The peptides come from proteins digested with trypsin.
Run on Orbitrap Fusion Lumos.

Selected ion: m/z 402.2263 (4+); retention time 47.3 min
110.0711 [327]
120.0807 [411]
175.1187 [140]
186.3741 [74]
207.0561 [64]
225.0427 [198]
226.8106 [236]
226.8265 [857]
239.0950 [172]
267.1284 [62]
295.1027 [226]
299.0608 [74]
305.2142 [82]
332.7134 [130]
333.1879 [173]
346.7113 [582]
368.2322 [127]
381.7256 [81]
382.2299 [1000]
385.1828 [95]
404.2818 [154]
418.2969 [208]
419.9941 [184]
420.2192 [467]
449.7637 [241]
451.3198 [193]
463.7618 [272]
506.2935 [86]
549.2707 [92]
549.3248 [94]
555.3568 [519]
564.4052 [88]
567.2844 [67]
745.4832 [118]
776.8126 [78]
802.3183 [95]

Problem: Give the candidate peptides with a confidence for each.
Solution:
- [TMTpro]-IHHAYLFSGTR, probability 0.99

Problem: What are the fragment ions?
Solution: 110.0711 H immonium; 120.0807 F immonium; 175.1187 y1; 305.2142 whole tag; 333.1879 y3; 346.7113 b3 2+; 382.2299 b4 2+; 418.2969 b1; 420.2192 y4; 463.7618 b5 2+; 555.3568 b2; 567.2844 y5

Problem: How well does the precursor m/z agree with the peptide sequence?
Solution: The calculated m/z is 402.2260, so the error is +0.8 ppm.

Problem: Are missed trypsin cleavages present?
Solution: None present.

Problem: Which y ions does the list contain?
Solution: y1, y3, y4 and y5.